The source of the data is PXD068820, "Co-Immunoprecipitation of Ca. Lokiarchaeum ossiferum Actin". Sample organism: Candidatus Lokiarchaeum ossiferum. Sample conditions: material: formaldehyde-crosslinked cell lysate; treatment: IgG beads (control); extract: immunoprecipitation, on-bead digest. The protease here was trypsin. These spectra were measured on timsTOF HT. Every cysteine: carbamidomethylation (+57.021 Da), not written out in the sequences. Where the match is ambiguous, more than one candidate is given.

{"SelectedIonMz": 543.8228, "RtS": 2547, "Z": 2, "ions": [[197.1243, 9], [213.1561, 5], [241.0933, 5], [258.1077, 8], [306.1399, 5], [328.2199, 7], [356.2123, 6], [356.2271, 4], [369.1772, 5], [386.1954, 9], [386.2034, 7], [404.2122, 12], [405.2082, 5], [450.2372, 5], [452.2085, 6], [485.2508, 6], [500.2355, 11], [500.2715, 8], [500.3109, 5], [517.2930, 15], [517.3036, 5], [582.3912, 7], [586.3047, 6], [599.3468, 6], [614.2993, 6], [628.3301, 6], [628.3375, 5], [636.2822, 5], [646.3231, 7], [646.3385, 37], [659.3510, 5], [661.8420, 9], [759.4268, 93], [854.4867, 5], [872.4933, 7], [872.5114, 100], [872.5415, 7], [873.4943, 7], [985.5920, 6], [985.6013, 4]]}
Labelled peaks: 258.1077 internal EQ; 328.2199 b3; 386.2034 y3-H2O; 404.2122 y3; 500.2355 internal EIEQ; 500.2715 y4-NH3; 517.2930 y4; 628.3301 y5-H2O; 646.3385 y5; 759.4268 y6; 854.4867 y7-H2O; 872.5114 y7; 985.5920 y8
Possible identities:
  TLIIEIEQK (0.99)
Molecular formula: C49H87N11O16
Matched intensity: 66%
Backbone bonds with an ion: 6 of 8
Taxon: Candidatus Lokiarchaeum
Neutral mass: 1085.631 Da
Stretches of unproven order: E7-K9